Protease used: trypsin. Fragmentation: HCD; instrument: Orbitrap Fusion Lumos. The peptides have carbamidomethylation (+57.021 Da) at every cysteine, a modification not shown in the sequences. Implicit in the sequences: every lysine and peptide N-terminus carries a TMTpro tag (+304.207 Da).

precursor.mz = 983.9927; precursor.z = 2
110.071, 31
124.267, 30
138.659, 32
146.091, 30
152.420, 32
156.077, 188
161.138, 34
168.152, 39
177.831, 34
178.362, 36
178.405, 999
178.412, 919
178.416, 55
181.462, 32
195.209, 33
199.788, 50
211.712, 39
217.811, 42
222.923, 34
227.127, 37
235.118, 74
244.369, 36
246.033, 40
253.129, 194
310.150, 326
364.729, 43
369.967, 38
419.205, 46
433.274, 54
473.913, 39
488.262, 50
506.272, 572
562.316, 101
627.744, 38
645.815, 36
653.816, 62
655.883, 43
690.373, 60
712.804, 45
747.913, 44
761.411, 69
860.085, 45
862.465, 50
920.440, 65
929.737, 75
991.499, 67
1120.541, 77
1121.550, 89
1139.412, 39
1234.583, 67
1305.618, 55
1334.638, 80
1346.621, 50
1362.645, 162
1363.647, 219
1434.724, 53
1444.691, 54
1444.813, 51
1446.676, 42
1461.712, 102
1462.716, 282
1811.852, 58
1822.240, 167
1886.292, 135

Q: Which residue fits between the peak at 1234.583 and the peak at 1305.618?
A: The gap comes to 71.035. The residue that fits is alanine (A), residue mass 71.037.

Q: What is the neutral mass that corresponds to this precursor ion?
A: In daltons, 1965.971, from (m/z − 1.00728) × 2.

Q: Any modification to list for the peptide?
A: Nope.

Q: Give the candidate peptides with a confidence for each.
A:
1. QEQATEENAGVPVGPH (confident)

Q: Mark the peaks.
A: imm(H) at 110.071 | y1+ at 156.077 | y2-H2O+ at 235.118 | y2+ at 253.129 | y3+ at 310.150 | b1+ at 433.274 | y5+ at 506.272 | b2+ at 562.316 | b3+ at 690.373 | b4+ at 761.411 | b5+ at 862.465 | b6+ at 991.499 | b7+ at 1120.541 | b7+ 13C at 1121.550 | b8+ at 1234.583 | b9+ at 1305.618 | b10+ at 1362.645 | b10+ 13C at 1363.647 | b11-NH3+ at 1444.691 | b11+ at 1461.712